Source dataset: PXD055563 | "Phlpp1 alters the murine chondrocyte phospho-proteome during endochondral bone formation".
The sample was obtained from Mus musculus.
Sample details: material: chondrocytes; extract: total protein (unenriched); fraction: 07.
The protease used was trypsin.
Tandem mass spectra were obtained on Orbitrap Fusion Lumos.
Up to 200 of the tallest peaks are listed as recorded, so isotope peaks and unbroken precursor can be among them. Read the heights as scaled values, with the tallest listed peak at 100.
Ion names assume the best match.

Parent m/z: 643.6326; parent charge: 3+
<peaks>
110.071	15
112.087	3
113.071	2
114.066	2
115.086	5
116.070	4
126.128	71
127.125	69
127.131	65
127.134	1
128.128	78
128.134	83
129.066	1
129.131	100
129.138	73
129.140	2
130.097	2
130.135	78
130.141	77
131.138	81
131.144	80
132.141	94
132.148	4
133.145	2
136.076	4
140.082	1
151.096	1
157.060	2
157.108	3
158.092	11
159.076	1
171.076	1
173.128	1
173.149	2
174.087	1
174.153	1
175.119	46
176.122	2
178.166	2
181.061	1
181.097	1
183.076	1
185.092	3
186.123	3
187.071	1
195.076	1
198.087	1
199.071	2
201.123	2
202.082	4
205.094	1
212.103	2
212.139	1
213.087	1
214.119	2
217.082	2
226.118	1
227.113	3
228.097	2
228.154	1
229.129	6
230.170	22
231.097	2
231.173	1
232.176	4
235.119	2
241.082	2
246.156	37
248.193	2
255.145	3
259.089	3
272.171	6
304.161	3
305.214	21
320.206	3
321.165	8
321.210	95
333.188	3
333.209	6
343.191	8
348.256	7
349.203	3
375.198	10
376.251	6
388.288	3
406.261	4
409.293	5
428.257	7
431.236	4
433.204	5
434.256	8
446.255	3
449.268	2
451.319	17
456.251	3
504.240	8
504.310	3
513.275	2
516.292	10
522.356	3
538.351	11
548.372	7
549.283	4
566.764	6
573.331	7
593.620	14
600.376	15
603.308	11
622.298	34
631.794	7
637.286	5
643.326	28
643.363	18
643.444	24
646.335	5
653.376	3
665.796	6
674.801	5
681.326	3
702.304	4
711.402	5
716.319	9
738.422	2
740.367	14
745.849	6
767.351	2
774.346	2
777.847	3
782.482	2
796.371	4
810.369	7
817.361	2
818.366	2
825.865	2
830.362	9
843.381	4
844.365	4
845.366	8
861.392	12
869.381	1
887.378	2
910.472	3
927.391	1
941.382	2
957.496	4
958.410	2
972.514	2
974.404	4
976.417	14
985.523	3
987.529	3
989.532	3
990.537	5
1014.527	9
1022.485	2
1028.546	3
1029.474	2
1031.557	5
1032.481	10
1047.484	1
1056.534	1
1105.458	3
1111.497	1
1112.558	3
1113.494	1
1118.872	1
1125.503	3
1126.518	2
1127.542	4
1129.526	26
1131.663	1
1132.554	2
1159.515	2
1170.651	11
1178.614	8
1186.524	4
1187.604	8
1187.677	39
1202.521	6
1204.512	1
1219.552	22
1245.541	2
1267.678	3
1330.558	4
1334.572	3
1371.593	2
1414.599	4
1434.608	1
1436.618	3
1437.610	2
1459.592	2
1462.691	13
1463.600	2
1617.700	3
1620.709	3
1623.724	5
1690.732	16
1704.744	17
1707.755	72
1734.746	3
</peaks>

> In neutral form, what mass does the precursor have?
1927.876 Da, the result of (m/z minus 1.00728) times 3.

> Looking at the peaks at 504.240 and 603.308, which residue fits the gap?
With a residue mass of 99.068, valine (V) matches the gap of 99.068.

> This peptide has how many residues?
13 amino acid residues.

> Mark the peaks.
y1 175.119, y2 246.156, y3 375.198, y4 504.240, y5 603.308, y7 861.392, y8 976.417, y9^2+ 566.764, y10 1219.552, y11^2+ 674.801, b1 434.256, b10^2+ 777.847, y1-H2O 157.108, y1-NH3 158.092, y2-NH3 229.129, y7-H2O 843.381, y7-NH3 844.365, y8-H2O 958.410, y10-NH3 1202.521, y11-H2O^2+ 665.796, b3-CH4SO 646.335, b12-NH3^2+ 869.381, a1 406.261, prec-CH4SO^3+ 622.298, immonium R-NH3 112.087, cleaved tag 305.214, reporter ion 126.128, reporter ion 127.125, reporter ion 127.131, reporter ion 127.134, reporter ion 128.128, reporter ion 128.134, reporter ion 129.131, reporter ion 129.138, reporter ion 129.140, reporter ion 130.135, reporter ion 130.141, reporter ion 131.138, reporter ion 131.144, reporter ion 132.141, reporter ion 132.148, reporter ion 133.145, y1 13C 176.122

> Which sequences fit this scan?
[TMTpro]-EM[Oxidation]ESRDEEVEEAR (99%)